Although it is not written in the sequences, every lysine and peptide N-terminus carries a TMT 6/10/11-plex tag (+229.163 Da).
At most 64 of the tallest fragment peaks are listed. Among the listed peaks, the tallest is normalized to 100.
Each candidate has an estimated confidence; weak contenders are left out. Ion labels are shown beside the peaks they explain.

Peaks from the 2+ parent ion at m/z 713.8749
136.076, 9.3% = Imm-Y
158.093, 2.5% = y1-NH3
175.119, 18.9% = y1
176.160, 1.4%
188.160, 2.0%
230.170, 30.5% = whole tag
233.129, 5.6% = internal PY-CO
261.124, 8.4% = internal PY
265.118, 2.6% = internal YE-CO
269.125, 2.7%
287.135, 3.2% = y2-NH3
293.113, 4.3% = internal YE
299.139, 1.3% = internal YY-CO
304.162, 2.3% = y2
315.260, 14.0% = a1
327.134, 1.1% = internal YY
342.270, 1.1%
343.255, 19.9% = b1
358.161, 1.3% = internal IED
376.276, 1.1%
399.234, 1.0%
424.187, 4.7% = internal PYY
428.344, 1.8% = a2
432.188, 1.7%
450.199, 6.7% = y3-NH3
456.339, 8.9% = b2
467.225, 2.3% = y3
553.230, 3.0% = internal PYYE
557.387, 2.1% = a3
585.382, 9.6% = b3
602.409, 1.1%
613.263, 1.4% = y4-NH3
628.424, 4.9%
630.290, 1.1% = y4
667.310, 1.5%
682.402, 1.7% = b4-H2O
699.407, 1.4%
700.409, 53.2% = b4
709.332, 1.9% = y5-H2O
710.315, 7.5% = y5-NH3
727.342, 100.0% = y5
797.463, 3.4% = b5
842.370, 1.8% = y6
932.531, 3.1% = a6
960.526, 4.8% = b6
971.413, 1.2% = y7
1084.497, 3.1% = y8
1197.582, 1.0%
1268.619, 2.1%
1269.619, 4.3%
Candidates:
- IIEDPYYER | 0.99
PTMs: only the fixed ones
Elemental formula: C63[13C]4H100N13[15N]O20
Calculated monoisotopic mass: 1425.7343 Da
Protein: Low molecular weight phosphotyrosine protein phosphatase 1 (primo-1, P82890)
Species: Drosophila melanogaster
Measured neutral mass: 1425.735 Da

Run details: The sample was sourced from Drosophila melanogaster. The sample: run type: fraction series; strain: w1118; material: thorax (skeletal muscle), male; mixed conditions: age 1 week and 8 weeks; fraction: 8. The proteins were cleaved with trypsin. Fragmentation was carried out by HCD, with Orbitrap Fusion as the instrument.